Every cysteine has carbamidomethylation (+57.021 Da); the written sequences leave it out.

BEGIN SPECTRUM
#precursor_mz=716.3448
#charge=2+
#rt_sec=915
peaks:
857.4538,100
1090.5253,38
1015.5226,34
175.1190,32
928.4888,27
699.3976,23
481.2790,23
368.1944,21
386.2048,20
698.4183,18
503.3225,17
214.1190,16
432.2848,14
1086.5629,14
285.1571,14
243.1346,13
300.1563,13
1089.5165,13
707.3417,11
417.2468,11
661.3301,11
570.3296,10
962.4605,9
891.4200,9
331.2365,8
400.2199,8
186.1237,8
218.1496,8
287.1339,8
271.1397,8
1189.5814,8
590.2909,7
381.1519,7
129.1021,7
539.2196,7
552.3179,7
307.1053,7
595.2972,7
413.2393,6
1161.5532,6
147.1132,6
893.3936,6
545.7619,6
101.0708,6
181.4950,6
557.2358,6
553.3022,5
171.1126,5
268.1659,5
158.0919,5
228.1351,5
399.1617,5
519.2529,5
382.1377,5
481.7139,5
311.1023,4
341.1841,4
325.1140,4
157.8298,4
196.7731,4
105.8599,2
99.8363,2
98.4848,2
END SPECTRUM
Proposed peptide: GSGGSASAPVAAESQR, probability 0.99
Chemical formula: C56H94N20O24 | Mass error: +0.0 ppm | Backbone bonds with an ion: 8 of 15 | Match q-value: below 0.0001 | Protein: Hydrolase, NUDIX family protein (TGME49_227450, S8GFM7) | Observed mass: 1430.675 Da | Stretches of unproven order: G1-S5, P9-V10, E13-Q15
Annotated peaks:
- 101.0708: imm(Q)
- 158.0919: y1-NH3
- 175.1190: y1
- 268.1659: internal-APV
- 399.1617: b6-H2O
- 519.2529: y4
- 557.2358: b8-H2O
- 590.2909: y5
- 661.3301: y6
- 707.3417: p-H2O 2+
- 857.4538: y8
- 928.4888: y9
- 1015.5226: y10
- 1086.5629: y11

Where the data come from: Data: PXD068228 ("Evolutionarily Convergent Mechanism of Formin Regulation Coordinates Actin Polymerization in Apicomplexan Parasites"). Species: Toxoplasma gondii ME49. Sample conditions: strain: ME49; extract: in-gel tryptic digest. Digestion enzyme: trypsin. The spectra were recorded on Orbitrap Eclipse.